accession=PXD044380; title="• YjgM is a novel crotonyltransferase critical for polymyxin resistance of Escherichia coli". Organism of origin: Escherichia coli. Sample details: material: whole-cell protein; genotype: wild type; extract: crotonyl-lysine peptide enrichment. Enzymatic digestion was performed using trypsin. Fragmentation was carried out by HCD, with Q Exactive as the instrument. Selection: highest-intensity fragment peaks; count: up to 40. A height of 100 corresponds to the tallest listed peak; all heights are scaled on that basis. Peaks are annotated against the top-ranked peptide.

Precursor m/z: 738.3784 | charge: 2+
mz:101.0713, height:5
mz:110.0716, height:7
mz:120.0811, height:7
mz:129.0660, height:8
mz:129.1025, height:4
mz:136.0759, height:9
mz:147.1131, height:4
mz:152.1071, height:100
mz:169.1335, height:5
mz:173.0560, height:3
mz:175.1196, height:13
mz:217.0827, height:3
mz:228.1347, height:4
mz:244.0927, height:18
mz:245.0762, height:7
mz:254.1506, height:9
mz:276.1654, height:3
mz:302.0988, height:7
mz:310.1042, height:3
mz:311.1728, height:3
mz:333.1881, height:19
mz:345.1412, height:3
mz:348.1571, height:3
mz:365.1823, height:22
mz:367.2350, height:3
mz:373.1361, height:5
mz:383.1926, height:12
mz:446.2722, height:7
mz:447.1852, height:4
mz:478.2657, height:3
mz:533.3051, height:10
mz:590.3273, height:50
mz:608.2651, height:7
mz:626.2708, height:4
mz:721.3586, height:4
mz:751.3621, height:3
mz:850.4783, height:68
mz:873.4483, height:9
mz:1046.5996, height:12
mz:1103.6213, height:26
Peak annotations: y1 +R (175.1196), y2 +T (276.1654), y3 +G (333.1881), y4 +I (446.2722), y5 +S (533.3051), y6 +G (590.3273), y8 +LF (850.4783), y9 +K(cr) (1046.5996), y10 +G (1103.6213), b2 +AG (129.0660), b3 +D (244.0927), b4 +E (373.1361), b6-H2O (608.2651), b7-H2O (721.3586), a2 (101.0713), a4 (345.1412), GD internal (173.0560), DE-CO internal (217.0827), DE internal (245.0762), GK(cr) internal (254.1506), GDE internal (302.0988), EGK(cr)-H2O internal (365.1823), GK(cr)L internal (367.2350), EGK(cr) internal (383.1926), immonium F (120.0811)
Interpretation: AGDEGK(cr)LFGSIGTR, almost certain
Modified residues: crotonylation on K6 | Precursor mass error: +0.4 ppm | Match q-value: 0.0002 | Protein: Large ribosomal subunit protein bL9 (rplI, P0A7R3) | Species: Escherichia coli | Order not shown by the fragments: A1-G2, L7-F8